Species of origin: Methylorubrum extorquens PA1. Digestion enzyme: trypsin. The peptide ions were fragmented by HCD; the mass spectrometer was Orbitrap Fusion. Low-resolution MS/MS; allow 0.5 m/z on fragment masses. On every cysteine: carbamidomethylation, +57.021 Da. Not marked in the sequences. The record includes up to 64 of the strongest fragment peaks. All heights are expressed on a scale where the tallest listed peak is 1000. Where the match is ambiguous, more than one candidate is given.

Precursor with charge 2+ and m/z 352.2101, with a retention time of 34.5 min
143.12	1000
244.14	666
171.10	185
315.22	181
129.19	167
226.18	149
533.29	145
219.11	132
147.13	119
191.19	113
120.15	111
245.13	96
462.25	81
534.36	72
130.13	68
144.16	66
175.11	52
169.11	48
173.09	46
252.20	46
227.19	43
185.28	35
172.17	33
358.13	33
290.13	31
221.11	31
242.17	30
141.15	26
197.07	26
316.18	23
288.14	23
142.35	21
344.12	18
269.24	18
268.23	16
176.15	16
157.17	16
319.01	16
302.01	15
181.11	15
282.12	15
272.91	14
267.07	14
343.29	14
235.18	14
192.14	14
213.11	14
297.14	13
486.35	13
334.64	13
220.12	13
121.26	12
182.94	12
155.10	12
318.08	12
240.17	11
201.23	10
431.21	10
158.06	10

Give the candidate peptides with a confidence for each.
GLAFAPK
Posterior probability: 98%

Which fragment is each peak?
143.12 a2 | 244.14 y2 | 171.10 b2 | 315.22 y3 | 226.18 y2-H2O | 533.29 y5 | 147.13 y1 | 120.15 immonium F | 462.25 y4 | 242.17 b3

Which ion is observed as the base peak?
The peak at m/z 143.12 comes from a2, that is, the first 2 residues (GL), charge 1+, minus CO.

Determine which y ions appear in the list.
y1, y2, y3, y4 and y5.